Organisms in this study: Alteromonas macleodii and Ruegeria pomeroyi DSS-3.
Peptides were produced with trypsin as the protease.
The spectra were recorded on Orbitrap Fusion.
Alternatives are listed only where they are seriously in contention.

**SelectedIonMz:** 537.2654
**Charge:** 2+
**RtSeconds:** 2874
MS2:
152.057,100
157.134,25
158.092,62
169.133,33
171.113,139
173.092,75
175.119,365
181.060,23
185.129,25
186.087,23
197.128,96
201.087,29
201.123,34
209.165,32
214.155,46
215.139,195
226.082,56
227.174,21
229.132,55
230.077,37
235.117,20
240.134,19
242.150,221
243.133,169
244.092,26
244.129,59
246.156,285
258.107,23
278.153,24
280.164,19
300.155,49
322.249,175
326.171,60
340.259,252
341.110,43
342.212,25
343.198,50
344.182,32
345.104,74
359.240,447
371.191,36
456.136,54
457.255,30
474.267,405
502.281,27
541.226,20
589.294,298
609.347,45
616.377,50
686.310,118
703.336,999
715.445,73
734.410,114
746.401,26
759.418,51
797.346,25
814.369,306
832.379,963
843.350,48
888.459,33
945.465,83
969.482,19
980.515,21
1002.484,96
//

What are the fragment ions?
{"y6": 703.336, "y7": 832.379, "y3": 359.240, "y4": 474.267, "y1": 175.119, "y7-18": 814.369, "y5": 589.294, "y2": 246.156, "b3": 242.150, "internal-LE-28": 215.139, "internal-LE": 243.133, "internal-GL": 171.113, "y6-17": 686.310, "y9": 1002.484, "y8": 945.465, "internal-NDD": 345.104, "y1-17": 158.092, "internal-EN-18": 226.082, "y2-17": 229.132, "a4": 343.198, "internal-GLE": 300.155, "a3": 214.155, "internal-ND": 230.077, "b4": 371.191, "internal-EN": 244.092, "internal-IA": 185.129, "internal-IA-28": 157.134, "y3-17": 342.212}

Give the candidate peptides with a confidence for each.
- AGLENDDIAR | 0.99

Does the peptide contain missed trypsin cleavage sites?
No missed cleavages.

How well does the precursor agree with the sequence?
Theoretical m/z = 537.2647, thus error = +1.3 ppm.

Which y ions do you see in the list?
y1, y2, y3, y4, y5, y6, y7, y8 and y9.

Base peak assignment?
The peak at m/z 703.336 is the ion y6, which here means the last 6 residues (NDDIAR), charge 1+.